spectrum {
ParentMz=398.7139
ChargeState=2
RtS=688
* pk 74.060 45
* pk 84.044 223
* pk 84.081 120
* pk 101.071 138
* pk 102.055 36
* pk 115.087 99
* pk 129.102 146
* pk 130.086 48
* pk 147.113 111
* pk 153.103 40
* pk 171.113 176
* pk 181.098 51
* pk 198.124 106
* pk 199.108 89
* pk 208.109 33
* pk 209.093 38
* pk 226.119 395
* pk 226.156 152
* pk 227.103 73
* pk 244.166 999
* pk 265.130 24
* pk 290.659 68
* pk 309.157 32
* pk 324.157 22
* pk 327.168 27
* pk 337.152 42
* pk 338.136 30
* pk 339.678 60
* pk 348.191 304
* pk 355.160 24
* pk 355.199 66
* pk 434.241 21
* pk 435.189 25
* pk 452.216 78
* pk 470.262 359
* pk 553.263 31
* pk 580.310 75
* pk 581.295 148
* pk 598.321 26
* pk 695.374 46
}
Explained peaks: a1 74.060, immonium E-H2O 84.044, immonium K-NH3 84.081, immonium Q 101.071, immonium E 102.055, y1-H2O 129.102, y1-NH3 130.086, y1 147.113, a2 171.113, b2-H2O 181.098, PQ-CO internal 198.124, b2 199.108, PE-H2O internal 209.093, PQ internal 226.119, y2-H2O 226.156, PE internal 227.103, y2 244.166, y5-H2O++ 290.659, b3-H2O 309.157, PEP internal 324.157, b3 327.168, QPE-H2O internal 337.152, y6-NH3++ 339.678, y6++ 348.191, QPE internal 355.160, y3-H2O 355.199, PQPE internal 452.216, y4 470.262, b5 553.263, y5-H2O 580.310, y5-NH3 581.295, y5 598.321, y6 695.374
Call: TPQPEPK (prob. 99%)
PTMs: none | Calculated monoisotopic mass: 795.4127 Da | Mass error: +0.7 ppm | Share of listed intensity explained: 94% | Protein: Phosphate transporter (KIW84_043429, A0A9D5AUP7) | Taxon: Pisum sativum | Observed mass: 795.413 Da | Order not fixed by the main ion series: P4-E5

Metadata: organism=Lathyrus oleraceus. Sample details: material: chloroplast membrane fraction; extract: sucrose gradient membrane fraction, in-gel tryptic digest. Cleavage enzyme: trypsin. Source instrument: Orbitrap Eclipse.